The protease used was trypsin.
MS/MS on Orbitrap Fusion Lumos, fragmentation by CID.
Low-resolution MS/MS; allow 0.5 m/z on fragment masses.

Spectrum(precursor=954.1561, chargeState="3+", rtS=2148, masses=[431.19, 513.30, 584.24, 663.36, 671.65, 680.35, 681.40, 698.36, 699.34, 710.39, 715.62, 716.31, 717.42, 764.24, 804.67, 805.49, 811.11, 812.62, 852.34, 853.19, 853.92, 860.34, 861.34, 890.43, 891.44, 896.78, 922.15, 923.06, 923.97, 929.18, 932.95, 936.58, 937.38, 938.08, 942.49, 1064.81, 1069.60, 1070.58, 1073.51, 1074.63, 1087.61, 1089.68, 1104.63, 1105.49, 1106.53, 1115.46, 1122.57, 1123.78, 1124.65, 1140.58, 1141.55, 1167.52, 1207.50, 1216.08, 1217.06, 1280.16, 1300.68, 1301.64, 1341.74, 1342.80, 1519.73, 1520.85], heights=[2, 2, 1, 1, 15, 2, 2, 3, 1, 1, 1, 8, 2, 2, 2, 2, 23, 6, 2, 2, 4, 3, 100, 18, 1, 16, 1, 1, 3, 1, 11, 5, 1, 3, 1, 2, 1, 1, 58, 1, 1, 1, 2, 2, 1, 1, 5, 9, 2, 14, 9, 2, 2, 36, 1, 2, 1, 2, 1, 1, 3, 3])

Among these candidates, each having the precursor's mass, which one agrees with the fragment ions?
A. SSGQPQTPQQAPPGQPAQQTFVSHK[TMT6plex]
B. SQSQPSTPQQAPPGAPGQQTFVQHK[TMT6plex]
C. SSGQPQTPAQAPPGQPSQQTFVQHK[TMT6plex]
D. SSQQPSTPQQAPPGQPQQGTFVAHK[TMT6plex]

Pick D, SSQQPSTPQQAPPGQPQQGTFVAHK[TMT6plex]. Series b and y, matched ions: 4 for A, 15 for B, 3 for C and 18 for D.

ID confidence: firm, 99%
Peaks accounted for: 671.65 (y10²⁺); 764.24 (y12²⁺); 861.34 (y14²⁺); 896.78 (y15²⁺); 1073.51 (y18²⁺); 1123.78 (y19²⁺); 1167.52 (y20²⁺); 1216.08 (y21²⁺); 811.11 (y21³⁺); 716.31 (b7); 1140.58 (b11); 1519.73 (b15); 890.43 (y23-H2O³⁺); 698.36 (b7-H2O); 1122.57 (b11-H2O); 699.34 (b7-H2O M+1); 717.42 (b7 M+1); 1141.55 (b11 M+1); 1520.85 (b15 M+1)